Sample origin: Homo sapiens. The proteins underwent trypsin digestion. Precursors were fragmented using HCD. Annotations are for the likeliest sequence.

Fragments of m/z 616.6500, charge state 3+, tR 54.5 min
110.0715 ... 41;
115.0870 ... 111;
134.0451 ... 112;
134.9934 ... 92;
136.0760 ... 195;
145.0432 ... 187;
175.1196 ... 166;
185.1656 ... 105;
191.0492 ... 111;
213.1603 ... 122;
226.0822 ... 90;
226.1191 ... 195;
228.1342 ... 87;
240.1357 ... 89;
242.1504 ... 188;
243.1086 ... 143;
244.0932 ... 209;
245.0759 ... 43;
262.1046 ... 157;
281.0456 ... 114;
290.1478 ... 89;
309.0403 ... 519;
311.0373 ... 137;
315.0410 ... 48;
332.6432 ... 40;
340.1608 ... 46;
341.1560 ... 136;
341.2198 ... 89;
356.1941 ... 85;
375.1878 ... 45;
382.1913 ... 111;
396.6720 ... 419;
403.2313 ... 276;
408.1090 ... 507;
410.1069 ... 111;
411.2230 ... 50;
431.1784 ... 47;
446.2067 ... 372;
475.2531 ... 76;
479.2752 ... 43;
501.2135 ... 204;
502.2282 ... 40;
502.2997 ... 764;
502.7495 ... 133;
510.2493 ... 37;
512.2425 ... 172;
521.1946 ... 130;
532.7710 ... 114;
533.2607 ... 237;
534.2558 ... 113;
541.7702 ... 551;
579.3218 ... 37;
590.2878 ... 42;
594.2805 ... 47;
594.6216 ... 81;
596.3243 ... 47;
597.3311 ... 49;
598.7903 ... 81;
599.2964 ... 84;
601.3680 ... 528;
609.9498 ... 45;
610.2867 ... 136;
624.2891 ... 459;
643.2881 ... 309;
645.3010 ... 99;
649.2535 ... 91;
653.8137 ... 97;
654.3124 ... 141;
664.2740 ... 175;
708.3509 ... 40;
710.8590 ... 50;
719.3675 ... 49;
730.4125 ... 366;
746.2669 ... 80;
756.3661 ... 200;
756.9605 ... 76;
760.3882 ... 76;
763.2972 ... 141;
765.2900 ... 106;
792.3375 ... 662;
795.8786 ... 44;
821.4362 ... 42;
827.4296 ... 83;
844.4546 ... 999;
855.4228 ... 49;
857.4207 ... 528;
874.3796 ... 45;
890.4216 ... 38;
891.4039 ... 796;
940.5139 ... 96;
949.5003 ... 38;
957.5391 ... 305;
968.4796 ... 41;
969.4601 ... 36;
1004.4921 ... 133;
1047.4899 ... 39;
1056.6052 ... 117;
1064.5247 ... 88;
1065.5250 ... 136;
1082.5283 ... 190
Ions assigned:
136.0760 immonium Y
175.1196 y1
290.1478 y2
341.2198 int QVL
403.2313 y3
479.2752 y8++
501.2135 b4
502.2997 y4
601.3680 y5
664.2740 b5
730.4125 y6
792.3375 b6
827.4296 y7-NH3
844.4546 y7
874.3796 b7-NH3
891.4039 b7
940.5139 y8-NH3
957.5391 y8
1004.4921 b8
1056.6052 y9
Leading candidate: (ac)-QAMQYQVLNEVVIDR
Confidence: 99%
Chemical formula: C80H130N22O26S
Precursor mass error: +1.9 ppm
Backbone bonds with an ion: 11 of 14
Protein's organism: Homo sapiens
Observed mass: 1846.928 Da